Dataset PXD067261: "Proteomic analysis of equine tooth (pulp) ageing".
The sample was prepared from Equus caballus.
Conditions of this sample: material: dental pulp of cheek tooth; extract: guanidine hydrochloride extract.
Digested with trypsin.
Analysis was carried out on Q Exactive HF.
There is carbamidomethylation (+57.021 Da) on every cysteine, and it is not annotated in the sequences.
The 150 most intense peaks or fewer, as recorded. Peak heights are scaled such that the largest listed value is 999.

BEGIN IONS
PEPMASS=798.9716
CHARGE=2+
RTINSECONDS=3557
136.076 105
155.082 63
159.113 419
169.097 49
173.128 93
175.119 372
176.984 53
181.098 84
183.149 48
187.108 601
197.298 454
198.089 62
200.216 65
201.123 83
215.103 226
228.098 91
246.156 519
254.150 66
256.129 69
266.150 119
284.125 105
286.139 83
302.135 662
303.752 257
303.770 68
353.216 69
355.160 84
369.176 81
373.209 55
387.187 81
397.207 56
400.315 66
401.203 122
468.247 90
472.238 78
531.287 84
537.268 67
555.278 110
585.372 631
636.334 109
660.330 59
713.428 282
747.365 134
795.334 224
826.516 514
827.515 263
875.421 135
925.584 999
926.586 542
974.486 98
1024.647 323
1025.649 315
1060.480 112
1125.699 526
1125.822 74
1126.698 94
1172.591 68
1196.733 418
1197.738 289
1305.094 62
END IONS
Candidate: SVDVATVVIQPTVLR
Match probability: 99%
Modified residues: none
Molecular formula: C71H125N19O22
Monoisotopic mass: 1595.9247 Da
Precursor mass error: +2.5 ppm
Explained intensity: 69%
Protein match: Prostaglandin F2 receptor negative regulator (PTGFRN, A0A3Q2I8G7)
Position in protein: 398-412
Organism: Equus caballus
Residues the ladder does not order: S1-V2, P11-L14
Peak assignments: 159.113: a2; 169.097: b2-H2O; 173.128: int TV-CO; 175.119: y1; 187.108: b2; 201.123: int TV; 215.103: int VD; 284.125: b3-H2O; 286.139: int DVA; 302.135: b3; 373.209: a4; 387.187: int DVAT; 401.203: b4; 472.238: b5; 555.278: b6-H2O; 585.372: y5; 713.428: y6; 826.516: y7; 827.515: y7 isotope; 925.584: y8; 926.586: y8 isotope; 1024.647: y9; 1025.649: y9 isotope; 1125.699: y10; 1126.698: y10 isotope; 1196.733: y11; 1197.738: y11 isotope